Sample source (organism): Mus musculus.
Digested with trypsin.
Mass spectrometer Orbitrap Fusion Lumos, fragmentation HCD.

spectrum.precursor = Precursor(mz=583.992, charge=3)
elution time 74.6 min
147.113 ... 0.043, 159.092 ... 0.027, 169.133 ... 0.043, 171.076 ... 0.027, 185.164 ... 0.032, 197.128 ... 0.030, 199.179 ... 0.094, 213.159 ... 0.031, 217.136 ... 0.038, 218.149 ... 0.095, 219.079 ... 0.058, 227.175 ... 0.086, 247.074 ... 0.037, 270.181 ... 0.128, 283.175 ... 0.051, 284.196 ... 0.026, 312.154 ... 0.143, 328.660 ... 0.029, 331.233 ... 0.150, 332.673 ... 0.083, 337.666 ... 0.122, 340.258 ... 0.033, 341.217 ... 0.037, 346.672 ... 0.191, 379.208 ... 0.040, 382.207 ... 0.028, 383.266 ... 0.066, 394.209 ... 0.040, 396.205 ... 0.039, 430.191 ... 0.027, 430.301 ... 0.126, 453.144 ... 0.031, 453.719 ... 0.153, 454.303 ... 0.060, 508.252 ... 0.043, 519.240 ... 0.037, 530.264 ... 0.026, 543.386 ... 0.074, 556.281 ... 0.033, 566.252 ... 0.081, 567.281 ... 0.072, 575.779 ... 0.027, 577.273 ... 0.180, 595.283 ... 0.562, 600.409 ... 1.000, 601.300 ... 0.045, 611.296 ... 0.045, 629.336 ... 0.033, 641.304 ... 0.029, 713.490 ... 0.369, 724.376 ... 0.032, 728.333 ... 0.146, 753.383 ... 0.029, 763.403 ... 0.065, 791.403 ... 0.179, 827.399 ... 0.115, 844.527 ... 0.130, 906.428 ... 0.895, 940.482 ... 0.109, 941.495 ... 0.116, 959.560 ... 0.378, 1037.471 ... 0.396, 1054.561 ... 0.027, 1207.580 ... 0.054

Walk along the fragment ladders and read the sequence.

For the precursor at m/z 583.992 in charge state 3+, the neutral mass is 1748.954 Da.

y-ion ladder, read starting at the C-terminus, from H2O plus a proton (19.018):
y1 147.113: +128.095 = K
y2 218.149: +71.036 = A
y3 331.233: +113.084 = L/I
y4 430.301: +99.068 = V
y5 543.386: +113.085 = L/I
y6 600.409: +57.023 = G
y7 713.490: +113.081 = L/I
y8 844.527: +131.037 = M
y9 959.560: +115.033 = D
MH+ minus the last y ion: 790.40 = a gap (residues unknown)

The b ladder begins at 1.007 (a proton) and is read from the N-terminus:
b? 508.252: +507.245 = a gap (residues unknown)
b? 595.283: +87.031 = S
b? 791.403: +196.120 = possibly P + V (order not shown)
b? 906.428: +115.025 = D
b? 1037.471: +131.043 = M
b? 1207.580: +170.109 = possibly A + V, or G + L/I (order not shown)

These singly charged ions give only part of the sequence: <gap 507.245>S<gap 196.120>DMLGLVLAK. Any L could be I.

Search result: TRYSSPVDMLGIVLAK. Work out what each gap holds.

- TRYS: calculated 507.244, observed 507.245
- PV: calculated 196.121, observed 196.120
Peptide mass: 1748.949 Da (calculated).

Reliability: 0.99
Peaks accounted for: 147.113 -> y_1, 169.133 -> internal PV-CO, 185.164 -> internal IV-CO, 197.128 -> internal PV, 213.159 -> internal IV, 218.149 -> y_2, 219.079 -> internal DM-CO, 247.074 -> internal DM, 270.181 -> internal GIV, 284.196 -> internal LGI, 312.154 -> internal PVD, 331.233 -> y_3, 337.666 -> b_6-H2O^2, 346.672 -> b_6^2, 383.266 -> internal LGIV, 396.205 -> b_7^2, 430.301 -> y_4, 453.719 -> b_8^2, 508.252 -> b_4, 519.240 -> b_9^2, 543.386 -> y_5, 556.281 -> internal PVDML, 575.779 -> b_10^2, 577.273 -> b_5-H2O, 595.283 -> b_5, 600.409 -> y_6, 713.490 -> y_7, 763.403 -> a_7, 791.403 -> b_7, 844.527 -> y_8, 906.428 -> b_8, 959.560 -> y_9, 1037.471 -> b_9, 1207.580 -> b_11